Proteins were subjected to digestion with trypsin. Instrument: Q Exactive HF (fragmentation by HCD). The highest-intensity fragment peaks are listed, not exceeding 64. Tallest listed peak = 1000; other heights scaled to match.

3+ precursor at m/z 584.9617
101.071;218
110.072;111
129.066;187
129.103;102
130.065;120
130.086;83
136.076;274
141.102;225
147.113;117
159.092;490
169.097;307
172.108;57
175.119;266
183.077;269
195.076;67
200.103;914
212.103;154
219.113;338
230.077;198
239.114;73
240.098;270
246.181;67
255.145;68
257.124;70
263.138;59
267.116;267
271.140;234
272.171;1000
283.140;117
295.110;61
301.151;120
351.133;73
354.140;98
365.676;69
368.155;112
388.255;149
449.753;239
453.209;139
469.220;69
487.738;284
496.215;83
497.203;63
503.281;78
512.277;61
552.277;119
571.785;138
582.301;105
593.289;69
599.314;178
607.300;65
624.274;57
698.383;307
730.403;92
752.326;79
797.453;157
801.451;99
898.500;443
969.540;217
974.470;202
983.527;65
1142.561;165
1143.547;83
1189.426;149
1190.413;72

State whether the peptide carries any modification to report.
No, nothing to report.

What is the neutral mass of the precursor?
That works out to 1751.863 Da: (m/z − 1.00728) × 3.

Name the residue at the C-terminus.
The residue is lysine (K).

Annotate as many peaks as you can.
y1 (147.113) | y2 (246.181) | y4 (512.277) | y5 (599.314) | y6 (698.383) | y7 (797.453) | y8 (983.527) | b2 (257.124) | y1-H2O (129.103) | y1-NH3 (130.086) | b2-H2O (239.114) | b2-NH3 (240.098) | b3-NH3 (368.155) | b4-H2O (496.215) | b4-NH3 (497.203) | b5-H2O (624.274) | b6-H2O (752.326) | a1 (101.071) | int. SHE (354.140) | int. VSHE (453.209) | H immonium (110.072) | W immonium (159.092)

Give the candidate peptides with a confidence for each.
QQQEQQWVVSHEVK [99%]
Probable co-eluting peptide: GGDVNPAPAPFHTSTER [z=3] - y1 (175.119) | b3 (230.077) | y5 (593.289) | y8 (974.470) | y10 (1142.561)